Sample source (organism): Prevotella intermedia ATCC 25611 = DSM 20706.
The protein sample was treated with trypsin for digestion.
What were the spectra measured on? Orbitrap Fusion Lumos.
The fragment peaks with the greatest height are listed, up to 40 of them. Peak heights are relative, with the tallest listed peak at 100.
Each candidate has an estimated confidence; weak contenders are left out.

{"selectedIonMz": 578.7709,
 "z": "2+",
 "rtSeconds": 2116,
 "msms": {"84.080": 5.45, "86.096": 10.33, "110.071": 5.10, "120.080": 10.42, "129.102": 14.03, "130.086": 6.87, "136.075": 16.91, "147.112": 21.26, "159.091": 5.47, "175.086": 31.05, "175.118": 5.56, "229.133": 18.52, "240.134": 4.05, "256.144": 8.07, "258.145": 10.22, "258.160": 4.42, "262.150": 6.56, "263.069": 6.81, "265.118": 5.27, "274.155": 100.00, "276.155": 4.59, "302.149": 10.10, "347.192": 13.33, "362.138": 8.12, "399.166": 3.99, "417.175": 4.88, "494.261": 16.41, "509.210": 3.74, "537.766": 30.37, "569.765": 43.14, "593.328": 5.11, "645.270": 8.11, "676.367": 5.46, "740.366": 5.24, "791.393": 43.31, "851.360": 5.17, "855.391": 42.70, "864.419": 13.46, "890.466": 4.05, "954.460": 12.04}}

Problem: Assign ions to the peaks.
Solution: y1 +K = 147.11 | y2 +E = 276.16 | y3 +A = 347.19 | y4 +F = 494.26 | y5 +V = 593.33 | y6 +M(+15.99) = 740.37 | y7 +D = 855.39 | y8 +V = 954.46 | b2 +W(+15.99)V = 302.15 | b3 +D = 417.18 | y1-H2O = 129.10 | y1-NH3 = 130.09 | y2-H2O = 258.15 | y6-CH4SO = 676.37 | y7-CH4SO = 791.39 | y8-CH4SO = 890.47 | b3-H2O = 399.17 | b5-H2O = 645.27 | a1 = 175.09 | a2 = 274.16 | p-H2O++ = 569.77 | int DM(+15.99) = 263.07 | int VDM(+15.99) = 362.14 | imm. K-NH3 = 84.08 | imm. F = 120.08 | imm. W = 159.09

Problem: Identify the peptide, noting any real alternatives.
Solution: W(+15.99)VDM(+15.99)VFAEK, probability 0.90

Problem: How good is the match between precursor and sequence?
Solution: By calculation the m/z is 578.7708, which means an error of +0.2 ppm.

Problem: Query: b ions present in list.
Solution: b2 and b3.

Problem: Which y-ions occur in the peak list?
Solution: y1, y2, y3, y4, y5, y6, y7 and y8.